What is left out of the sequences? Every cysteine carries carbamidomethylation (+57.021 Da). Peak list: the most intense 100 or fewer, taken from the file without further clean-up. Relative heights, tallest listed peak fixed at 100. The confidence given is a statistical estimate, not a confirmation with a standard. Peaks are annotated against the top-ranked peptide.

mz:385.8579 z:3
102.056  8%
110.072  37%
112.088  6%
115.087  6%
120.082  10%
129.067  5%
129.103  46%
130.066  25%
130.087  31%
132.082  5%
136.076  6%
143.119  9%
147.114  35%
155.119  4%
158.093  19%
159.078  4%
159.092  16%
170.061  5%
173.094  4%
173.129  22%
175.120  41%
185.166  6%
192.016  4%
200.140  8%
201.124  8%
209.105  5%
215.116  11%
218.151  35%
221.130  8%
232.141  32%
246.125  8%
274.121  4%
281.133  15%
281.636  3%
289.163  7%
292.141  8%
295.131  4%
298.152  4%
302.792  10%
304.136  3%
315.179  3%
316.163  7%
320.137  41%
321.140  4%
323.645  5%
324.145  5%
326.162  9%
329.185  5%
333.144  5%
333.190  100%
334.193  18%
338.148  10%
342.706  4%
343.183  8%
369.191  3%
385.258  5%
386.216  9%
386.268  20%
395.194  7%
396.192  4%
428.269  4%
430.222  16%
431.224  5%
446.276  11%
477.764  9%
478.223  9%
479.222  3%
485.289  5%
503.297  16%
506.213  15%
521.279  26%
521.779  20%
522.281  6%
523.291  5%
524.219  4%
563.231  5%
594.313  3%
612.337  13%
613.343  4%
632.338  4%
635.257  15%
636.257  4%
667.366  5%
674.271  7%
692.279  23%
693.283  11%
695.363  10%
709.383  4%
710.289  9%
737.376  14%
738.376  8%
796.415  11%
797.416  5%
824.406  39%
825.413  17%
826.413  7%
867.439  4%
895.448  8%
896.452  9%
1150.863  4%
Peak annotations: 175.120 = y1 +R | 232.141 = y2 +G | 333.190 = y3 +T | 446.276 = y4 +L | 503.297 = y5 +G | 632.338 = y6 +E | 338.148 = b3 +EAH | 710.289 = b6 +WEG | 158.093 = y1-NH3 | 215.116 = y2-NH3 | 315.179 = y3-H2O | 316.163 = y3-NH3 | 485.289 = y5-H2O | 320.137 = b3-H2O | 506.213 = b4-H2O | 635.257 = b5-H2O | 692.279 = b6-H2O | 102.056 = a1 | 173.094 = a2 | 159.078 = int(TG) | 209.105 = int(AH) | 324.145 = int(HW) | 329.185 = int(GLTG) | 110.072 = Imm-H | 112.088 = Imm-R-NH3 | 159.092 = Imm-W | 321.140 = b3-H2O isotope | 334.193 = y3 isotope | 636.257 = b5-H2O isotope | 693.283 = b6-H2O isotope
Sequence: EAHWEGLTGR
Estimated probability: 0.99
Modified residues: none
Chemical formula: C50H74N16O16
Calculated mass: 1154.5469 Da
Intensity explained: 41%
Cleavages seen: 7 of 9

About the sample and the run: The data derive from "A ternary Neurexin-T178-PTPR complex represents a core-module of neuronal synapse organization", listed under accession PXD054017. Species in the dataset: Mus musculus and Rattus norvegicus. Multi-epitope affinity purifications with many antibodies against synaptic proteins, using solubilized mouse brain membranes, were analysed by label-free MS to map trans-synaptic protein networks; IgG and target-knockout APs serve as negative controls. Knockdown of the tetraspanin T178B in cultured neurons tested its role in the Neurexin-T178-PTPR core module. The enzyme used for digestion was trypsin. Peptide fragmentation: HCD.